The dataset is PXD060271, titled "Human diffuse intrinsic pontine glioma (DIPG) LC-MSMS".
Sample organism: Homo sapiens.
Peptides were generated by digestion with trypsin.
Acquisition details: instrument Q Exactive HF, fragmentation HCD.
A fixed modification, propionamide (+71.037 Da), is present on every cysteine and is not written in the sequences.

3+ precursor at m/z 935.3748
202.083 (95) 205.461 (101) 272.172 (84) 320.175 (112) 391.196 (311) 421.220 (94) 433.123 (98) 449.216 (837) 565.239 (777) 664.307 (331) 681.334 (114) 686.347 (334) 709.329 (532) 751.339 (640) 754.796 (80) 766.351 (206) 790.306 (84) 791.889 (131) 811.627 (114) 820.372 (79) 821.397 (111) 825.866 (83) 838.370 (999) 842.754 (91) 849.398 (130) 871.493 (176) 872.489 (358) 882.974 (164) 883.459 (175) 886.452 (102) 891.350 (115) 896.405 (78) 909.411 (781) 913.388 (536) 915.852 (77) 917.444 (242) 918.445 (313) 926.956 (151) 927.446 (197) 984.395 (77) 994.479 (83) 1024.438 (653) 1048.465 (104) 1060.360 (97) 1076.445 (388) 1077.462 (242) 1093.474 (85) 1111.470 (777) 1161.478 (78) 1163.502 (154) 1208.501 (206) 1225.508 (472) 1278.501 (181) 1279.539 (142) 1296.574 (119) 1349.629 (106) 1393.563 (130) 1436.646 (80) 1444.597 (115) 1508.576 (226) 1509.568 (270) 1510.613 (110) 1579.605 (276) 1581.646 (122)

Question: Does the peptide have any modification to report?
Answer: Yes, as follows: oxidation on M7.

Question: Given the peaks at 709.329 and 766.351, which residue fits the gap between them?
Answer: Gap 57.022: glycine (G), residue mass 57.021.

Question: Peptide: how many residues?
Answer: Number of residues: 24.

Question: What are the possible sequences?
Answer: RYEPYGM(+15.99)YSDDDANSDASSVCSER
Confidence in the match: secure
Alternative assignments: none found

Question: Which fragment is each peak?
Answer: 391.196 y3 | 565.239 y4 | 664.307 y5 | 751.339 y6 | 838.370 y7 | 909.411 y8 | 1024.438 y9 | 1111.470 y10 | 1225.508 y11 | 1296.574 y12 | 320.175 b2 | 449.216 b3 | 709.329 b5 | 766.351 b6 | 913.388 b7 | 1076.445 b8 | 1163.502 b9 | 1278.501 b10 | 1393.563 b11 | 1508.576 b12 | 754.796 b12^2 | 1579.605 b13 | 790.306 b13^2 | 820.372 y7-H2O | 1093.474 y10-H2O | 1208.501 y11-NH3 | 1279.539 y12-NH3 | 1509.568 y14-NH3 | 421.220 a3 | 681.334 a5 | 202.083 internal NS | 433.123 internal SDDD

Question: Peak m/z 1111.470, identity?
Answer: It is y10 at m/z 1111.470: the last 10 residues (SDASSVCSER), charge 1+.

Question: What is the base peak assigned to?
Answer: Assignment for m/z 838.370: y7, i.e. the last 7 residues (SSVCSER), charge 1+.

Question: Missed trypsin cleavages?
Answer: Yes, 1; the enzyme did not cut after R1.

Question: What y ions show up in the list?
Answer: y3, y4, y5, y6, y7, y8, y9, y10, y11 and y12.